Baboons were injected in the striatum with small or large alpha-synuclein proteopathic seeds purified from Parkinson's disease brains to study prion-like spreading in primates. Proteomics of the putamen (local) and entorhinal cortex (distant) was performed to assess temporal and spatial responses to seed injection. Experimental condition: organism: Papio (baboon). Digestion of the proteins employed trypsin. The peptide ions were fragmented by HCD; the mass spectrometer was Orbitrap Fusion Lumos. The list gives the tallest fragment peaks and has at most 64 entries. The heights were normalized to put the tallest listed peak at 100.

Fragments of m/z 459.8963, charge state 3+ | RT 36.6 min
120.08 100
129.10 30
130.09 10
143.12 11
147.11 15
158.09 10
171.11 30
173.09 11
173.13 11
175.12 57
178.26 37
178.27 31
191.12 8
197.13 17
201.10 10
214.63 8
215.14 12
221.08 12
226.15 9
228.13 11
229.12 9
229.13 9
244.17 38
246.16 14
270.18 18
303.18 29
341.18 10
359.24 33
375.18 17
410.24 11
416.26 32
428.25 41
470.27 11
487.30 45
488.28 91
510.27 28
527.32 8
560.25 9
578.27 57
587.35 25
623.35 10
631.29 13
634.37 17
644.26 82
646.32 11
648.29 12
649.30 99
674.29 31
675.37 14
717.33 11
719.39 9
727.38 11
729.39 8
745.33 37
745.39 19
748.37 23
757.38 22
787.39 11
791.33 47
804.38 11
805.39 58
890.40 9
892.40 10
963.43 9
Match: ERNEDFVEIAR
Probability: 99%
Calculated mass: 1376.6684 Da
Precursor error: -1.0 ppm
Explained intensity: 31%
Backbone bonds with an ion: 6 of 10
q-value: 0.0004
Protein match: Synaptojanin-1 (SYNJ1, A0A096NBU6)
Ions assigned:
120.08	imm(F)
158.09	y1-NH3+
175.12	y1+
229.13	y2-NH3+
246.16	y2+
359.24	y3+
470.27	y4-H2O+
488.28	y4+
587.35	y5+
644.26	b5+
791.33	b6+
890.40	b7+